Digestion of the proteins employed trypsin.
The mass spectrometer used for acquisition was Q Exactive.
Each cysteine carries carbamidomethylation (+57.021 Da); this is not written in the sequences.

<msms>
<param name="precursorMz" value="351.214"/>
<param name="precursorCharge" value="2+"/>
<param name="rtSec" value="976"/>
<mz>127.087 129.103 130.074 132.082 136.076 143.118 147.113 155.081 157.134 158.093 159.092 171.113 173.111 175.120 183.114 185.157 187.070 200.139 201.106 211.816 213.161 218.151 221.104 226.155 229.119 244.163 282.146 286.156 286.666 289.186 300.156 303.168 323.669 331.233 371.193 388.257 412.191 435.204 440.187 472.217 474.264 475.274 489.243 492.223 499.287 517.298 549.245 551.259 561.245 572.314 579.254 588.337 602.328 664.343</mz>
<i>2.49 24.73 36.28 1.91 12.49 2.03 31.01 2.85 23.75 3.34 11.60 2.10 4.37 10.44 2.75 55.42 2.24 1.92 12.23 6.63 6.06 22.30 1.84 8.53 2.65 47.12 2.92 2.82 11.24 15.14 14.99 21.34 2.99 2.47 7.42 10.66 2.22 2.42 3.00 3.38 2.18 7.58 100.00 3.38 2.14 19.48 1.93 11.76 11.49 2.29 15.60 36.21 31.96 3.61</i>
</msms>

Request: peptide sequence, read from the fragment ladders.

The 2+ precursor at m/z 351.214 corresponds to a neutral mass of 700.413 Da.

Here is the y series, read from the C-terminus and starting from water plus a proton (19.018):
y1 147.113: +128.095 = K
y2 218.151: +71.038 = A
y3 289.186: +71.035 = A
y4 388.257: +99.071 = V
y5 517.298: +129.041 = E
y6 588.337: +71.039 = A
End of the y ladder to MH+: 113.08 = L/I

Sequence matched: LAEVAAK (theoretical mass 700.412 Da). Telling L from I takes more than these masses.

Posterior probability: 0.99
Explained peaks: 588.337 y6 | 147.113 y1 | 129.103 y1-H2O | 157.134 a2 | 218.151 y2 | 517.298 y5 | 289.186 y3 | 300.156 int. AEV | 388.257 y4 | 371.193 int. AEVA | 282.146 int. AEV-H2O | 286.156 y6-NH3²⁺ | 499.287 y5-H2O | 200.139 y2-H2O